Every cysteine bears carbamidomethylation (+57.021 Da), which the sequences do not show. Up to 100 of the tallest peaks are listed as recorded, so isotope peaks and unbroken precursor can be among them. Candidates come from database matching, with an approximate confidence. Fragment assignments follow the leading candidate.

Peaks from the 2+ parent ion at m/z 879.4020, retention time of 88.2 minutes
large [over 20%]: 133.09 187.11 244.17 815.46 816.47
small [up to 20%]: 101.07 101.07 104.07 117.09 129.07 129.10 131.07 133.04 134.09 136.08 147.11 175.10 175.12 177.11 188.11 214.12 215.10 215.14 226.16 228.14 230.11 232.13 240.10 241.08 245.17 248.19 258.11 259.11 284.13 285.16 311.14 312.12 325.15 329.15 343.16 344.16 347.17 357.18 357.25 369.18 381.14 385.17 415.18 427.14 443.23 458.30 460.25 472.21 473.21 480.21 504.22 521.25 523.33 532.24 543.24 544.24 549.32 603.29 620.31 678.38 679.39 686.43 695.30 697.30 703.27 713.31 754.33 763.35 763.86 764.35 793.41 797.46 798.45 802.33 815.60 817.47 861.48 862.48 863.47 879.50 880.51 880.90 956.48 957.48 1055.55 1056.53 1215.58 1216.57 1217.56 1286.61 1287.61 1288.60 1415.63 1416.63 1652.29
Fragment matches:
ion	m/z
y2	244.17
a2	187.11
Q immonium	101.07
y8	956.48
b3	343.16
b2	215.10
int. QEA	329.15
b4	472.21
y10	1215.58
y6	678.38
y8 isotope	957.48
y10 isotope	1216.57
y11	1286.61
b5	543.24
y7	793.41
y1	147.11
y9	1055.55
y2-H2O	226.16
Y immonium	136.08
y11 isotope	1287.61
y1-H2O	129.10
y13-H2O^2	763.35
y4	458.30
y13-H2O^2 isotope	763.86
y3	357.25
y2 isotope	245.17
b3 isotope	344.16
C(cam) immonium	133.04
int. VQE	357.18
y6 isotope	679.39
b3-H2O	325.15
a2 isotope	188.11
b6	703.27
b4 isotope	473.21
b5 isotope	544.24
int. QEA-H2O	311.14
y11 2nd isotope	1288.60
Candidate: DVQEACVYDGYTLPK (very likely)
Modified residues: only the fixed ones; Elemental formula: C77H116N18O27S; Calculated mass: 1756.7978 Da; Error: -4.8 ppm; Explained intensity: 42%; Bond coverage: 12 of 14; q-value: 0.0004; Protein: 40S ribosomal protein S26 (AXG93_4542s1550, A0A176W0N5); Protein positions: 52-66; Protein's organism: Marchantia polymorpha; Precursor neutral mass: 1756.789 Da

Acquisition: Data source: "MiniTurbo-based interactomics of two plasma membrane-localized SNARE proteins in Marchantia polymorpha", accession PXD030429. Organism of origin: Marchantia polymorpha. Proteolytic enzyme: trypsin. The instrument was Q Exactive, and the fragmentation method was HCD.